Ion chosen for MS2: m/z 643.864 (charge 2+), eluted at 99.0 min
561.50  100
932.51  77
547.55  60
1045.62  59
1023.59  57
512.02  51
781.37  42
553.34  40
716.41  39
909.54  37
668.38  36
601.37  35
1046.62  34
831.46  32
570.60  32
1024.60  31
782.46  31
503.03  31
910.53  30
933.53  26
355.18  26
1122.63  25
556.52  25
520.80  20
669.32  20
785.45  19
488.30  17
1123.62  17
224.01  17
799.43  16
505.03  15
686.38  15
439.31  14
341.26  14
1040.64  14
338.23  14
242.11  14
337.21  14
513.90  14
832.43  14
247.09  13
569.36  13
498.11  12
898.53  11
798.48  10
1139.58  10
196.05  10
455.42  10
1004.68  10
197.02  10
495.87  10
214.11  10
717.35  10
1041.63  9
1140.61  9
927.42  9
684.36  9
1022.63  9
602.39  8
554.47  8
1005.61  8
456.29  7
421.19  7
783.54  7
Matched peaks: 247.09 (y2 +VE) | 488.30 (y4 +KL) | 601.37 (y5 +L) | 716.41 (y6 +D) | 831.46 (y7 +D) | 932.51 (y8 +T) | 1045.62 (y9 +I) | 242.11 (b2 +QL) | 355.18 (b3 +I) | 456.29 (b4 +T) | 686.38 (b6 +DD) | 799.43 (b7 +L) | 927.42 (b8 +K) | 1040.64 (b9 +L) | 520.80 (b9++) | 1139.58 (b10 +V) | 337.21 (b3-H2O) | 338.23 (b3-NH3) | 439.31 (b4-NH3) | 553.34 (b5-H2O) | 668.38 (b6-H2O) | 781.37 (b7-H2O) | 909.54 (b8-H2O) | 1022.63 (b9-H2O) | 1023.59 (b9-NH3) | 1122.63 (b10-NH3) | 214.11 (a2) | 554.47 (b5-H2O isotope) | 602.39 (y5 isotope) | 717.35 (y6 isotope) | 832.43 (y7 isotope) | 933.53 (y8 isotope) | 1024.60 (b9-NH3 isotope) | 1041.63 (b9 isotope) | 1046.62 (y9 isotope) | 1123.62 (b10-NH3 isotope)
Assignment: QLITDDLKLVE
Estimated probability: 99%
Close rivals: none in contention
PTMs: none | Calculated mass: 1285.7129 Da | Matched intensity: 59% | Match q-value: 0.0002 | Protein match: Putative proline--tRNA ligase C19C7.06 (prs1, O60155) | Position in protein: 12-22 | Protein's organism: Schizosaccharomyces pombe | Observed mass: 1285.713 Da | Residues the ladder does not order: Q1-L2

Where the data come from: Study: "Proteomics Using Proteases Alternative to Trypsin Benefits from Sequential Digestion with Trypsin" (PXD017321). Taxon: Schizosaccharomyces pombe OY26. Recorded for this sample: strain: oy26; material: whole cell lysate; extract: in-gel digest with GluC. Cleavage enzyme: Glu-C. Instrument and fragmentation method: LTQ Orbitrap Elite, CID. Fragment m/z values are accurate only to about 0.5.